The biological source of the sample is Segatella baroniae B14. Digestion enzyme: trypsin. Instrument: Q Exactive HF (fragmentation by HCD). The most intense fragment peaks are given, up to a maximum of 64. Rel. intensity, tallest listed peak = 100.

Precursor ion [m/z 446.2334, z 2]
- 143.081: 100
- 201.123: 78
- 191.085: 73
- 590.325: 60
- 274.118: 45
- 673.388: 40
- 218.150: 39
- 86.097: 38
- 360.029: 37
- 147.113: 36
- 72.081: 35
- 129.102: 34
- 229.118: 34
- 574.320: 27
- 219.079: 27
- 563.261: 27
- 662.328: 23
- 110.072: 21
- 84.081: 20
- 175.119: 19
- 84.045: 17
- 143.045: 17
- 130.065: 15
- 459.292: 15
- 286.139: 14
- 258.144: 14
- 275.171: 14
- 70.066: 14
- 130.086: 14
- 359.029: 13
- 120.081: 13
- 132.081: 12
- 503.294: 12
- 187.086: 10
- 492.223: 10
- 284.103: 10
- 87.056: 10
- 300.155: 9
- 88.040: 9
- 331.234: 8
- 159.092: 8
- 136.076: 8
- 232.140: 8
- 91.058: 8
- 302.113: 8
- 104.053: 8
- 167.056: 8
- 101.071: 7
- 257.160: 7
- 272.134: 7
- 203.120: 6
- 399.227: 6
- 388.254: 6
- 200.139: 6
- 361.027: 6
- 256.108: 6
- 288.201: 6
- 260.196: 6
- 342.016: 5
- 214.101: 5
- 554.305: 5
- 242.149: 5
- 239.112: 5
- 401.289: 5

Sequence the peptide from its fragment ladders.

The precursor has m/z 446.2334 and charge 2+, which gives a neutral mass of 890.452 Da.

y fragments, read from the C-terminus, starting with one water and one proton (19.018):
y1 147.113: +128.095 = K
y2 275.171: +128.058 = Q
y3 388.254: +113.083 = L/I
y4 459.292: +71.038 = A
y5 574.320: +115.028 = D
y6 673.388: +99.068 = V
MH+ exceeds the last y ion by 218.07, corresponding to possibly A + M(+15.99), or M + S (order not shown)

Sequence with mass gaps: [218.07 Da]VDALQK. Mass does not tell L from I, so L stands for either.

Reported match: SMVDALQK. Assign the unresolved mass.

The gap of 218.07 is SM, calculated 218.073.
Its calculated mass is 890.453 Da, and the precursor gives 890.452.

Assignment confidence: 99%
Assignments:
147.113	y1
275.171	y2
388.254	y3
459.292	y4
574.320	y5
673.388	y6
219.079	b2
129.102	y1-H2O
130.086	y1-NH3
257.160	y2-H2O
258.144	y2-NH3
191.085	a2
286.139	VDA internal
300.155	DAL internal
72.081	immonium V
84.045	immonium Q-NH3
84.081	immonium K-NH3
86.097	immonium L/I
88.040	immonium D
101.071	immonium Q
104.053	immonium M
Another precursor seems to contribute: DIVAMEGR [z=2] - y1 175.119, b2 229.118, y2 232.140, b4 399.227, y4 492.223, y5 563.261, y6 662.328